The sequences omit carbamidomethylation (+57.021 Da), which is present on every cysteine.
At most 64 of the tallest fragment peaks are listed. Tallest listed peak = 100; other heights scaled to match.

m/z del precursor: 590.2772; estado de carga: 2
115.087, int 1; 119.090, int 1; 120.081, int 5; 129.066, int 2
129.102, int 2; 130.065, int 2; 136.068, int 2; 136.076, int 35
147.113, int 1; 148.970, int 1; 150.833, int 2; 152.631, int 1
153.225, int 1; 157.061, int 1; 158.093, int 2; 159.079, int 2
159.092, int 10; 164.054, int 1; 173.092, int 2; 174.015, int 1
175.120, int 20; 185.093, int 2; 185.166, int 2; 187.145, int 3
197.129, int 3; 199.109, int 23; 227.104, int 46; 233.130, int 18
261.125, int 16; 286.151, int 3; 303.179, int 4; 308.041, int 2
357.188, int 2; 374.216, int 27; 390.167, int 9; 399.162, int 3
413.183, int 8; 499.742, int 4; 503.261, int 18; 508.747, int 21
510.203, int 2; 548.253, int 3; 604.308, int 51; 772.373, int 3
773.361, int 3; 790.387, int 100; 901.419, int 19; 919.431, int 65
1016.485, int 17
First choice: YPEWTEAQR
Assignment confidence: 99%
Chemical formula: C53H74N14O17 | Monoisotopic mass: 1178.5356 Da | Precursor mass error: +3.6 ppm | Explained intensity: 92% | Backbone bonds with an ion: 8 of 8 | Source protein: Melanocyte protein PMEL (PMEL, P40967) | Protein positions: 49-57 | Order not fixed by the main ion series: none
Identified fragments: y6 at 790.387; y7 at 919.431; y5 at 604.308; internal-PE at 227.104; Y immonium at 136.076; y3 at 374.216; internal-PE-28 at 199.109; y8(2+) at 508.747; y1 at 175.120; y7-18 at 901.419; y4 at 503.261; a2 at 233.130; y8 at 1016.485; b2 at 261.125; W immonium at 159.092; b3 at 390.167; internal-PEW at 413.183; y8-18(2+) at 499.742; y2 at 303.179; y6-17 at 773.361; y6-18 at 772.373; y2-17 at 286.151; y3-17 at 357.188; y1-17 at 158.093

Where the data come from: Organism: Homo sapiens. Fragmentation technique: HCD.